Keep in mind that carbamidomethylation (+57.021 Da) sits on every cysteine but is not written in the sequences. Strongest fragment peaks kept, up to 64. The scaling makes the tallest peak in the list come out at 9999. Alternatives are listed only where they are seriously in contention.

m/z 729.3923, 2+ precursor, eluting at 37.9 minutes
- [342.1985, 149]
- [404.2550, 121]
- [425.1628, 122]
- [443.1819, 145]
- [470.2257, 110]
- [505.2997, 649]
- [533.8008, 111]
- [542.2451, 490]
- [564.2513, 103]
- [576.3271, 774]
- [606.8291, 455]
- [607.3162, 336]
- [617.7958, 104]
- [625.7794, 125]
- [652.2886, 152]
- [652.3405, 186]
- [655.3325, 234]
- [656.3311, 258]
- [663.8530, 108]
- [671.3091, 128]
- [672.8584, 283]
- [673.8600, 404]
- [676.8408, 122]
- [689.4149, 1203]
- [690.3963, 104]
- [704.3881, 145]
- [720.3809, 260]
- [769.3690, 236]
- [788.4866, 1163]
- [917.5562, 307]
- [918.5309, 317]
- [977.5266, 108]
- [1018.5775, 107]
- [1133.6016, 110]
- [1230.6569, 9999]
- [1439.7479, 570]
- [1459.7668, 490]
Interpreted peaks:
- 404.2550: y4+
- 505.2997: y5+
- 576.3271: y6+
- 689.4149: y7+
- 788.4866: y8+
- 1018.5775: y10+
- 1133.6016: y11+
- 1230.6569: y12+
- 672.8584: y13++
- 769.3690: b7+
- 606.8291: y12-H2O++
- 607.3162: y12-NH3++
- 663.8530: y13-H2O++
- 652.2886: b6-H2O+
- 720.3809: parent-H2O++
- 542.2451: internal-PDTEV
- 655.3325: internal-PDTEVI
Ranking:
1. LNPDTEVIATLGSK	99%
Molecular formula: C63H108N16O23 | Calculated mass: 1456.7773 Da | Precursor error: -5.0 ppm | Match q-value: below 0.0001 | From protein: Aminotransferase (CCNA_01446, A0A0H3C7C8) | Protein's organism: Caulobacter vibrioides

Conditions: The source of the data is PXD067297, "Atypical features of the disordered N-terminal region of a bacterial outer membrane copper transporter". Species sampled: Caulobacter vibrioides NA1000. Experimental condition: strain: NA1000; medium: PYE. Enzyme used for proteolysis: trypsin. Instrument | timsTOF Pro.